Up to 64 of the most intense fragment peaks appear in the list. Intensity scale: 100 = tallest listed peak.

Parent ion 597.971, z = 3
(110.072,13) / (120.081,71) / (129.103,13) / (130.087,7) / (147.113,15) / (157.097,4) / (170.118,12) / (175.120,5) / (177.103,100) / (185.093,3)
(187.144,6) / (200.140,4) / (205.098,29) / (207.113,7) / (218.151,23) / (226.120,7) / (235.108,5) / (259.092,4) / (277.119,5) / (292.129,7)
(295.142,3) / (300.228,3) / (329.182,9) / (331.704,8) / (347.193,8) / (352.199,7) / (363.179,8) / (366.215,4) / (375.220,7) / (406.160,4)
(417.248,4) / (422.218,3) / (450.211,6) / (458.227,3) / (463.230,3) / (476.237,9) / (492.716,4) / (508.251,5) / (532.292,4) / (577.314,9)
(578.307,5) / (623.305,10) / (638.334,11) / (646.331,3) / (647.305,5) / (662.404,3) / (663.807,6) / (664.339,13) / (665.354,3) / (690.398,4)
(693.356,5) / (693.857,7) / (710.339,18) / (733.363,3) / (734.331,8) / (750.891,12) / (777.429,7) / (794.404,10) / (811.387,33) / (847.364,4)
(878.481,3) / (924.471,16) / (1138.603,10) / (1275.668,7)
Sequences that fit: {"GFSPQHK(+86.04)ITSFEEAK": "90%"}
PTMs: hydroxyisobutyrylation on K7; Calculated mass: 1790.8839 Da; Matched intensity: 79%; Order not fixed by the main ion series: G1-F2, P4-Q5
Interpreted peaks: 110.072 (imm(H)) | 120.081 (imm(F)) | 129.103 (y1-H2O) | 130.087 (y1-NH3) | 147.113 (y1) | 157.097 (internal-SP-CO) | 177.103 (a2) | 185.093 (internal-SP) | 200.140 (y2-H2O) | 205.098 (b2) | 207.113 (internal-FS-CO) | 218.151 (y2) | 226.120 (internal-PQ) | 235.108 (internal-FS) | 259.092 (internal-EE) | 277.119 (internal-FE) | 292.129 (b3) | 329.182 (y3-H2O) | 347.193 (y3) | 352.199 (internal-HK(+86.04)) | 363.179 (internal-PQH) | 406.160 (internal-FEE) | 450.211 (internal-SPQH) | 458.227 (y4-H2O) | 476.237 (y4) | 577.314 (internal-PQHK(+86.04)) | 623.305 (y5) | 638.334 (y10 2+) | 690.398 (internal-PQHK(+86.04)I) | 693.356 (y11-H2O 2+) | 693.857 (y11-NH3 2+) | 710.339 (y6) | 750.891 (y12 2+) | 794.404 (y13 2+) | 811.387 (y7) | 924.471 (y8) | 1138.603 (y9) | 1275.668 (y10)

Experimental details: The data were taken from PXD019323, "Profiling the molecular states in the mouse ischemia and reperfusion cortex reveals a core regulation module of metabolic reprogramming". organism=Mus musculus. Enzyme used for proteolysis: trypsin. MS/MS on Q Exactive Plus, fragmentation by HCD.